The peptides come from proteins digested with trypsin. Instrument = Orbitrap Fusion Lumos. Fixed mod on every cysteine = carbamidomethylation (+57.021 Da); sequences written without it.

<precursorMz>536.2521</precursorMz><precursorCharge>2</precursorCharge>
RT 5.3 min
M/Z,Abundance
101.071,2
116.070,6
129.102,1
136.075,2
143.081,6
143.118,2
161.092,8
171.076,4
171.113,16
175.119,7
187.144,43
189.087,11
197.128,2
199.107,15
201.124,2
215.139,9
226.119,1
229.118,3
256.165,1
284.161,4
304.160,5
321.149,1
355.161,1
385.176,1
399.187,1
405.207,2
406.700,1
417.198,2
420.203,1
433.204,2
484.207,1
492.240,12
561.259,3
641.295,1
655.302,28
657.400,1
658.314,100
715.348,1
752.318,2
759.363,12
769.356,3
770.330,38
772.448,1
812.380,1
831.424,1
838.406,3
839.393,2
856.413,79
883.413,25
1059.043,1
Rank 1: STLDYSTER
How sure: 99%
PTMs: none | Molecular formula: C44H70N12O19 | Cleavages seen: 7 of 8 | Neutral mass: 1070.490 Da | Order not shown by the fragments: S1-T2
Peak annotations: 175.119 y1, 304.160 y2, 405.207 y3, 492.240 y4, 655.302 y5, 770.330 y6, 883.413 y7, 189.087 b2, 417.198 b4, 752.318 y6-H2O, 433.204 y7-H2O^2+, 171.076 b2-H2O, 284.161 b3-H2O, 399.187 b4-H2O, 161.092 a2, 136.075 imm Y